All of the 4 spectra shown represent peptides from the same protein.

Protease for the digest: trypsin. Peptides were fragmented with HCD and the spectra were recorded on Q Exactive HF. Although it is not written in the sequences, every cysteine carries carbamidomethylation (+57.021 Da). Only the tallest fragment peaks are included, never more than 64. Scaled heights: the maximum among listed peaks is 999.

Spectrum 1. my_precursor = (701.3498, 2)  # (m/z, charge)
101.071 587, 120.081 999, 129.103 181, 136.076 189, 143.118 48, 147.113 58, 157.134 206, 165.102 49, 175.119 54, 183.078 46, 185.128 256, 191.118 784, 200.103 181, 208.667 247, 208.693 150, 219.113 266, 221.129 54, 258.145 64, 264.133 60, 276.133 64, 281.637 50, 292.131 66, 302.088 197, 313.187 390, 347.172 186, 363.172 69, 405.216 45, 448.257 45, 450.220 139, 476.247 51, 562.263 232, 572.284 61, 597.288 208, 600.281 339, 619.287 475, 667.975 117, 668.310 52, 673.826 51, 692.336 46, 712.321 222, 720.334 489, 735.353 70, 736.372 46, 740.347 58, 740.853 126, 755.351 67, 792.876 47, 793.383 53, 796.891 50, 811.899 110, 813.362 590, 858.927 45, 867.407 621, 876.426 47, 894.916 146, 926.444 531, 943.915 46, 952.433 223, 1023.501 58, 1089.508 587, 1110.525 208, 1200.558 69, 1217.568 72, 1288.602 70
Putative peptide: IAQYLTDFSSEK
ID confidence: 99%
Matched peaks:
y1 147.113
y4 450.220
y5 597.288
y6 712.321
y7 813.362
y8 926.444
y9 1089.508
y10 1217.568
y11 1288.602
b2 185.128
b3 313.187
b4 476.247
y1-18 129.103
y2-18 258.145
y10-18^2 600.281
a2 157.134
a4 448.257
p-18^2 692.336
internal-AQ 200.103
internal-QY-28 264.133
internal-QY 292.131
internal-QYL 405.216
Q immonium 101.071
F immonium 120.081
Y immonium 136.076

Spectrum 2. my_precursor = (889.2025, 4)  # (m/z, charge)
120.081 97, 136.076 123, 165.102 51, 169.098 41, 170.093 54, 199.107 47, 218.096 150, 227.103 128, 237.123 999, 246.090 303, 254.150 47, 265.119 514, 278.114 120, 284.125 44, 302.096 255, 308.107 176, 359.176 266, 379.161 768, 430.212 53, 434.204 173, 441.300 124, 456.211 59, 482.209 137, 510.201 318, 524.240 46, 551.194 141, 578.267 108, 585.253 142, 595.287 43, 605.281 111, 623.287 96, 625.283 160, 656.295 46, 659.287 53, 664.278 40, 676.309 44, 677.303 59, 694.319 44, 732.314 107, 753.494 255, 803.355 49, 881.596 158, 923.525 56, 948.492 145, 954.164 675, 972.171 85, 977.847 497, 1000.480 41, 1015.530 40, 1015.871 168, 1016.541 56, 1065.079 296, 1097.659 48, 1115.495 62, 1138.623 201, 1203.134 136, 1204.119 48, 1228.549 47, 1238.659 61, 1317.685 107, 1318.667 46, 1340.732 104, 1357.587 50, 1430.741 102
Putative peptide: TYNMIAPEGTAEFPADKYTINETDKPAALLIR
ID confidence: 99%
Matched peaks:
y7 753.494
y8 881.596
y8^2 441.300
y10 1097.659
y12 1340.732
y16^2 923.525
y18^2 1016.541
y19^2 1065.079
y20^2 1138.623
y21^2 1203.134
y22^2 1238.659
y24^2 1317.685
y26^2 1430.741
y26^3 954.164
y27^3 977.847
y28^3 1015.530
b2 265.119
b3 379.161
b4 510.201
b5 623.287
b6 694.319
b5-18 605.281
b6-18 676.309
b6-17 677.303
a2 237.123
a4 482.209
a5 595.287
internal-AP 169.098
internal-PE-28 199.107
internal-NM-28 218.096
internal-PE 227.103
internal-NM 246.090
internal-YN 278.114
internal-PEG 284.125
internal-NMI 359.176
internal-NMIA 430.212
internal-PEGTA 456.211
internal-PEGTAE 585.253
F immonium 120.081
Y immonium 136.076

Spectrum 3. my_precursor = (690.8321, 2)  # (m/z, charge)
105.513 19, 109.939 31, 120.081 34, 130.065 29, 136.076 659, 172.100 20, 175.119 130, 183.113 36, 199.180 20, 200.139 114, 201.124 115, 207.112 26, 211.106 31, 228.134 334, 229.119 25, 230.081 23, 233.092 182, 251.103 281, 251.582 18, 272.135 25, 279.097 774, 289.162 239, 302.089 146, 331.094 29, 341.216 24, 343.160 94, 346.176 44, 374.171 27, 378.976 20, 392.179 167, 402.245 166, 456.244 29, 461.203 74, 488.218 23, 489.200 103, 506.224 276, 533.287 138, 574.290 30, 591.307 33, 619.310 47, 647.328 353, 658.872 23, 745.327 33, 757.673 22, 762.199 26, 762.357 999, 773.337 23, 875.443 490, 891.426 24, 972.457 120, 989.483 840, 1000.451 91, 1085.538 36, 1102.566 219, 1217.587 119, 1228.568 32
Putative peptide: YDINIDNMINR
ID confidence: 99%
Matched peaks:
y1 175.119
y2 289.162
y3 402.245
y4 533.287
y5 647.328
y6 762.357
y7 875.443
y8 989.483
y9 1102.566
y10 1217.587
b2 279.097
b3 392.179
b4 506.224
b5 619.310
y2-17 272.135
y6-17 745.327
y8-17 972.457
y9-17 1085.538
b3-18 374.171
b4-18 488.218
b4-17 489.200
a2 251.103
internal-IN-28 200.139
internal-DI-28 201.124
internal-IN 228.134
internal-DI 229.119
internal-INI 341.216
internal-DIN 343.160
internal-DINI 456.244
Y immonium 136.076

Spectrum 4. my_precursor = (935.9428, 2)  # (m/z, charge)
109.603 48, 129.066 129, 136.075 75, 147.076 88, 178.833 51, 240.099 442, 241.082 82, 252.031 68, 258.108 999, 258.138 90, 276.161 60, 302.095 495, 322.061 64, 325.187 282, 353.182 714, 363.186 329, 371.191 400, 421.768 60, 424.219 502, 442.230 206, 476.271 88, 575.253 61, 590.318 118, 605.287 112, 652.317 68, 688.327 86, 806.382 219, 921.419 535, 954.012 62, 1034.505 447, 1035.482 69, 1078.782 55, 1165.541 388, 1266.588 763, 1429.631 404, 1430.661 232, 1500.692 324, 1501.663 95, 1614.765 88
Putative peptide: EQIAYTMIDTDNISEK
ID confidence: 99%
Matched peaks:
y3 363.186
y4 476.271
y5 590.318
y7 806.382
y8 921.419
y9 1034.505
y10 1165.541
y11 1266.588
y12 1429.631
y13 1500.692
b2 258.108
b3 371.191
b4 442.230
b5 605.287
b2-18 240.099
b2-17 241.082
b3-18 353.182
b4-18 424.219
b6-18 688.327
Y immonium 136.075

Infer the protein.
D-3-phosphoglycerate dehydrogenase (BSQ49_11115, A0A3Q8CDC4, Liquorilactobacillus hordei).

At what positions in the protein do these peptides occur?
TYNMIAPEGTAEFPADKYTINETDKPAALLIR (6-37), IAQYLTDFSSEK (246-257), YDINIDNMINR (338-348), EQIAYTMIDTDNISEK (351-366).

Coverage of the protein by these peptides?
They cover 18% of the protein, 71 of its 391 residues.